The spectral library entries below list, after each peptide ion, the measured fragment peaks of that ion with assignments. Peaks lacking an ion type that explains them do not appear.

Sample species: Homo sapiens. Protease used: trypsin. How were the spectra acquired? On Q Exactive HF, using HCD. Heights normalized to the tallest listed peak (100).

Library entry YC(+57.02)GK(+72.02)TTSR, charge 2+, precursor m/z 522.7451
324.10, 16 "b2"
441.21, 13 "y7(2+)"
464.25, 25 "y4"
664.37, 9 "y5"
721.39, 100 "y6"
881.41, 42 "y7"
Assignment confidence: fairly high, 90%

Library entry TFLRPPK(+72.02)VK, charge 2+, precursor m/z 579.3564
221.13, 100 "a2"
228.17, 6 "y2-H2O"
246.18, 22 "y2"
249.12, 42 "b2"
270.19, 4 "internal-LR"
308.18, 4 "b5(2+)"
395.23, 12 "internal-PPK(+72.02)"
398.76, 5 "y6(2+)"
446.29, 5 "y3"
447.76, 4 "b7-H2O(2+)"
455.30, 8 "y7(2+)"
456.77, 16 "b7(2+)"
494.30, 7 "internal-PPK(+72.02)V"
518.31, 55 "b4"
528.83, 12 "y8(2+)"
543.35, 9 "y4"
570.35, 9 "precursor-H2O(2+)"
640.41, 54 "y5"
779.48, 7 "y6-NH3"
796.50, 13 "y6"
884.54, 22 "a7"
892.55, 6 "y7-NH3"
909.59, 36 "y7"
912.53, 46 "b7"
983.60, 38 "a8"
1011.61, 24 "b8"
Assignment confidence: fairly high, 90%